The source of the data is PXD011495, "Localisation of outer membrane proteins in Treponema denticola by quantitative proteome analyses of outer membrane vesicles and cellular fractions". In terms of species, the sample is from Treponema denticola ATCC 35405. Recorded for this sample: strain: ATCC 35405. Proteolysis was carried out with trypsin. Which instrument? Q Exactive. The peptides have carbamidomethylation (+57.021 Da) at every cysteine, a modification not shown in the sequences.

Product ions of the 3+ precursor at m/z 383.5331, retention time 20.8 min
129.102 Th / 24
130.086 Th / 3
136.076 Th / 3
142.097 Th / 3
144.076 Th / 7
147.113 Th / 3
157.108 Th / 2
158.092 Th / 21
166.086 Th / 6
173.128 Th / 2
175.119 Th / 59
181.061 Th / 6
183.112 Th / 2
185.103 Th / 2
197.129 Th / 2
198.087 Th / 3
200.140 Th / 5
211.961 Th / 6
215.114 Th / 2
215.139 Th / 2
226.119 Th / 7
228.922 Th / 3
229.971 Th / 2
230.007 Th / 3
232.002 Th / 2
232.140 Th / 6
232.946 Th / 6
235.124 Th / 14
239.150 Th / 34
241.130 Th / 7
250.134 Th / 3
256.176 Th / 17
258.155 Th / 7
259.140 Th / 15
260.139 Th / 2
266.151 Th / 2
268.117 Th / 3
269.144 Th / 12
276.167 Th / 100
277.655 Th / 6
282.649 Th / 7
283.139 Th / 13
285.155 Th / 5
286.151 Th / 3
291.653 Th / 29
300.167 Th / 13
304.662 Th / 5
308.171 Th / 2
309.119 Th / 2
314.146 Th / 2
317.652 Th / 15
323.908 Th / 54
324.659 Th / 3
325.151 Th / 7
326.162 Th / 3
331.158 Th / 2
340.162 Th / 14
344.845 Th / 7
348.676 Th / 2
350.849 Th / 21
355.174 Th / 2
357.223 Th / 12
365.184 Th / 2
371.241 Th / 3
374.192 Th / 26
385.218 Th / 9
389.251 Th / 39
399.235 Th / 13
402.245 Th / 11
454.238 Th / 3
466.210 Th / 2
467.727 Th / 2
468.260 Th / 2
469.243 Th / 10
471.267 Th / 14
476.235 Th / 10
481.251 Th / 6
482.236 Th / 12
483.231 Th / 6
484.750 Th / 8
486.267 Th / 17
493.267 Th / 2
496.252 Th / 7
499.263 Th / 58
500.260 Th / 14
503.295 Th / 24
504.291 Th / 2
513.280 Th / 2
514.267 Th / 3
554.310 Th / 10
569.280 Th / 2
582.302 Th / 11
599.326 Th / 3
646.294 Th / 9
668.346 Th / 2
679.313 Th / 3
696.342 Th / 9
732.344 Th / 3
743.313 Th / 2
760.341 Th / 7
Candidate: VRENM(+15.99)NLTR (prob. 99%)
Modifications: oxidation on M5; Elemental formula: C45H81N17O16S; Calculated mass: 1147.5768 Da; Share of listed intensity explained: 50%; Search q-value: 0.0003; Species: Treponema denticola; Residues whose order the peaks leave open: V1-R2
Peak labels: 157.108 y1-H2O; 158.092 y1-NH3; 175.119 y1; 197.129 int LT-H2O; 215.139 int LT; 239.150 b2-NH3; 241.130 b4-H2O(2+); 250.134 b4(2+); 256.176 b2; 258.155 y2-H2O; 259.140 y2-NH3; 276.167 y2; 286.151 int RE; 357.223 a3; 371.241 y3-H2O; 385.218 b3; 389.251 y3; 471.267 a4; 481.251 b4-H2O; 482.236 b4-NH3; 486.267 y4-NH3; 499.263 b4; 503.295 y4; 582.302 b5-CH4SO; 646.294 b5; 696.342 b6-CH4SO; 732.344 a6; 743.313 b6-NH3; 760.341 b6